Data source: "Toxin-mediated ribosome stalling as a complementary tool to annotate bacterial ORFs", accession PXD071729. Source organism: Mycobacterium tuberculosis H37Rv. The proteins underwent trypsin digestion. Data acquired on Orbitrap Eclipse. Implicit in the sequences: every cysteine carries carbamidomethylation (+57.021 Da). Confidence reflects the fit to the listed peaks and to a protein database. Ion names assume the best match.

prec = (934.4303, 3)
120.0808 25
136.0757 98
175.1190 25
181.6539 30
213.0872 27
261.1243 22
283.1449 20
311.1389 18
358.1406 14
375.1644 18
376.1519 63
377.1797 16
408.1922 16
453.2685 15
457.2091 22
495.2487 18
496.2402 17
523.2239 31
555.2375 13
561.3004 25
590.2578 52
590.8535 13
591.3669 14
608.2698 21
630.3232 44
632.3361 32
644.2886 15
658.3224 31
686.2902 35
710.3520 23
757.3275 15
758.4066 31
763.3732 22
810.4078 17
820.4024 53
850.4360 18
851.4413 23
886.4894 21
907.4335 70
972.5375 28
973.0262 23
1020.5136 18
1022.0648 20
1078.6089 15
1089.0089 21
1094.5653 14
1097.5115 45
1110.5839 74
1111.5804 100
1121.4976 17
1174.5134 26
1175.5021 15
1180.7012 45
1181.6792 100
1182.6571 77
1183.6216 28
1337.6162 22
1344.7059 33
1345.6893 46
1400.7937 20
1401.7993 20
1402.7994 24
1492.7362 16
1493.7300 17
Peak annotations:
136.0757,imm. Y
907.4335,y9
820.4024,y8
590.2578,b7-H2O
1097.5115,y21++
632.3361,y6
120.0808,imm. F
561.3004,y5
175.1190,y1
457.2091,internal PPFD
1337.6162,y13
763.3732,y7
608.2698,b7
1089.0089,y21-NH3++
1020.5136,y10
1121.4976,b12
377.1797,y3
Interpretation: TGTGYGAPPFDGPVFSDDLSGMAAISDR
Estimated probability: 0.90
PTMs: none
Elemental formula: C122H181N31O43S
Calculated mass: 2800.2650 Da
Precursor error: +1.4 ppm
Bond coverage: 11 of 27
Protein match: Beta-hexosaminidase LpqI (lpqI, L7N6B0)
Protein positions: 295-322
Precursor neutral mass: 2800.269 Da
Order not shown by the fragments: T1-A7, P8-G12, P13-F15, S16-D18, A24-I25, S26-D27
Likely also present: AGLTDDALVTAAAEVGYPVLIKPSAGGGGK (3+, m/z 933.50): y8 630.3232, b7 644.2886, y13 1180.7012, y15 1400.7937